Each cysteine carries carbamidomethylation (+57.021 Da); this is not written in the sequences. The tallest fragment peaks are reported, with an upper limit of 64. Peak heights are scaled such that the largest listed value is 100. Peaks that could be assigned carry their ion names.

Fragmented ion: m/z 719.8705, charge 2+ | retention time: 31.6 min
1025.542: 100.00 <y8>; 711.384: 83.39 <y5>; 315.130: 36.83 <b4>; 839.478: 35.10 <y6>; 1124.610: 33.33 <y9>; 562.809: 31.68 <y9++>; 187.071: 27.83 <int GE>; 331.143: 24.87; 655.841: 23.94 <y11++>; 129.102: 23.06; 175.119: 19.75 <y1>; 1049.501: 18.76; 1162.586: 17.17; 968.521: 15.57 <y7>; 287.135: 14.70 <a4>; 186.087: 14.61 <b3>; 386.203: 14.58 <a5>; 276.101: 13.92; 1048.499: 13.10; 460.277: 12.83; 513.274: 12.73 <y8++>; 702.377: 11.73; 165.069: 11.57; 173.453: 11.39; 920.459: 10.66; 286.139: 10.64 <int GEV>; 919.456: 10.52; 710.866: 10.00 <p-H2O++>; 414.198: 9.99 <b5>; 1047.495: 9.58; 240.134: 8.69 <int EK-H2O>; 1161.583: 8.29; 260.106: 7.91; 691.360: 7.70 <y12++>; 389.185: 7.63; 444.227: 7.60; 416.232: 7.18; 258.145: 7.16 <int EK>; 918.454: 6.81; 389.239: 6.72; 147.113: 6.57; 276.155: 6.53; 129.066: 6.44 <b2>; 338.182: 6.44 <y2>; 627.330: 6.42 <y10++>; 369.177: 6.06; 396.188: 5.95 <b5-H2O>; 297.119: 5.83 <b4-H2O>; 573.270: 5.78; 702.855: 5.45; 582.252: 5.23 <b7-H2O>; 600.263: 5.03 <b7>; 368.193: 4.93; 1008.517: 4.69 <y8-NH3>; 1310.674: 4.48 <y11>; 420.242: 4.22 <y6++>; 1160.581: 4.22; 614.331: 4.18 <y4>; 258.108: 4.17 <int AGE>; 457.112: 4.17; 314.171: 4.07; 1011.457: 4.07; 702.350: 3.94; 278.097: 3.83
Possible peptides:
* GAGEVGEKPYLYR (0.99)
Modified residues: none
Formula: C65H99N17O20
Precursor mass error: +0.8 ppm
Intensity explained: 66%
Cleavages seen: 11 of 12
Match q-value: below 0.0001
Protein: Carboxynorspermidine/carboxyspermidine decarboxylase (SMUL_2978, A0AA86APA9)
Probably co-isolated: M(+15.99)QIESEPTELSR [z=2] - b2 276.101, b3 389.185, y6 702.377, y8 918.454, y9 1047.495, y10 1160.581

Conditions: The study's record names Sulfurospirillum multivorans and Sulfurospirillum cavolei NBRC 109482. The digesting enzyme was trypsin. The measurements used Orbitrap Fusion as the mass spectrometer and HCD for fragmentation.